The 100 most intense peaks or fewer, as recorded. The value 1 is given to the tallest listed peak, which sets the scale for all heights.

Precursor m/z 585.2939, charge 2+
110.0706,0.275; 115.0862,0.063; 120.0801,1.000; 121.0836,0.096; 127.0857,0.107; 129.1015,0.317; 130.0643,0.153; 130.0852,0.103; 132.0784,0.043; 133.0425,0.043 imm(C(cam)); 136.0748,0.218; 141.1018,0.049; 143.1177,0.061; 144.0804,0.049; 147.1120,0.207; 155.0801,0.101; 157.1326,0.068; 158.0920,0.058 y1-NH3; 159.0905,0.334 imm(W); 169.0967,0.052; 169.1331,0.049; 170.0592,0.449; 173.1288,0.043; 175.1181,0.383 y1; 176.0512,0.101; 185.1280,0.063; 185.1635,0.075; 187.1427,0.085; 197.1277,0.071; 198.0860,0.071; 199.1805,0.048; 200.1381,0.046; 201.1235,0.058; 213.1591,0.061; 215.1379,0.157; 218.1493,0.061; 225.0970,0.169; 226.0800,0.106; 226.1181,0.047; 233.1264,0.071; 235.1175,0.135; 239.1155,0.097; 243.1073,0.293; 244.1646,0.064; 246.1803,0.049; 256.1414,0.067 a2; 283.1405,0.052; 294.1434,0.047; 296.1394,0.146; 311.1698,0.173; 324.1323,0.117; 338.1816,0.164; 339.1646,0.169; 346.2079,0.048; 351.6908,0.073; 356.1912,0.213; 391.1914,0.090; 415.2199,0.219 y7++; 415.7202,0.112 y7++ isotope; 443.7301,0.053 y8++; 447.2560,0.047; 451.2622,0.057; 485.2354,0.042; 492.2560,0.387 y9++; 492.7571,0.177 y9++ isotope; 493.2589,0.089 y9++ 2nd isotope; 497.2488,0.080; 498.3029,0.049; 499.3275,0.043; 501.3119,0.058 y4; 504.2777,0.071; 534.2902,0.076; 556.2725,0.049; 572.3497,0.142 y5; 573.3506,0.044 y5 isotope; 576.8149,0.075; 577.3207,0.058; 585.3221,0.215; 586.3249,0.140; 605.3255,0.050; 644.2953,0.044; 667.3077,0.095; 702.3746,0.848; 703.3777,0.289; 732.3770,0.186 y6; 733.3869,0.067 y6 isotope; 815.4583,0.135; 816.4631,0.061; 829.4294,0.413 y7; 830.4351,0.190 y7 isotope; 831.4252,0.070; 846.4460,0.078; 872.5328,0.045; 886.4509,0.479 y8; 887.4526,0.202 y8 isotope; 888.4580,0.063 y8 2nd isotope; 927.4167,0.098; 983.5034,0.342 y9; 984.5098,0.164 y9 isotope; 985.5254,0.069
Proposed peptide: WPGPC(+57.02)ANLVR
Confidence: good
Modifications: carbamidomethylation on C5 | Chemical formula: C52H80N16O13S | Theoretical neutral mass: 1168.5811 Da | Matched intensity: 31% | Bonds covered: 7 of 9 | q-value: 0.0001 | Organism: Homo sapiens | Order not shown by the fragments: N7-V9

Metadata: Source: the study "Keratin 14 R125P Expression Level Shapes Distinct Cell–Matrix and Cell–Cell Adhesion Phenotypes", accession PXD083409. In terms of species, the sample is from Homo sapiens. Peptides were generated by digestion with trypsin. Run on Q Exactive HF.